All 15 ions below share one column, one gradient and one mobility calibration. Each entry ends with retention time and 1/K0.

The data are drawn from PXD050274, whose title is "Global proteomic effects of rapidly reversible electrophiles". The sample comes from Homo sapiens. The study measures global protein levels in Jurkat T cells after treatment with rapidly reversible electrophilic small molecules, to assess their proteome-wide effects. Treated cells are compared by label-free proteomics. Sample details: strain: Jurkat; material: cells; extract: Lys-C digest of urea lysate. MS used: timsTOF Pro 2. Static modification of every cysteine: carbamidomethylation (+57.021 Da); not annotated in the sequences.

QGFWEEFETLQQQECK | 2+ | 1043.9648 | 43.3 min | 1.148
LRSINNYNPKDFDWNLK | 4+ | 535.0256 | 33.1 min | 0.804
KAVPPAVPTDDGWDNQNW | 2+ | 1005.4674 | 35.6 min | 1.112
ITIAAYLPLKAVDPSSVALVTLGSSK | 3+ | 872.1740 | 48.5 min | 1.152
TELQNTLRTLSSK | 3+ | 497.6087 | 29.8 min | 0.767
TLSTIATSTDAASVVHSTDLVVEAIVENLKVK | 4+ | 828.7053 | 56.3 min | 1.037
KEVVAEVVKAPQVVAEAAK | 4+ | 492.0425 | 29.6 min | 0.814
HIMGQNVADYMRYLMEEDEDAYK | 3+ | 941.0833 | 43.3 min | 1.005
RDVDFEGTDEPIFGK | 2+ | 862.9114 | 32.0 min | 1.052
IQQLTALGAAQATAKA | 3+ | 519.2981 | 30.9 min | 0.815
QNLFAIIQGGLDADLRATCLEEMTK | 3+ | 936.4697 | 52.2 min | 0.999
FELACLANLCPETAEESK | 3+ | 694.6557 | 41.9 min | 0.853
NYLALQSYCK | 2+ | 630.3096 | 30.1 min | 0.923
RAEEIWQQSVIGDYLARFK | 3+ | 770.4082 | 43.0 min | 0.982
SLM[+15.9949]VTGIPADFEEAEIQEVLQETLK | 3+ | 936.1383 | 54.5 min | 1.088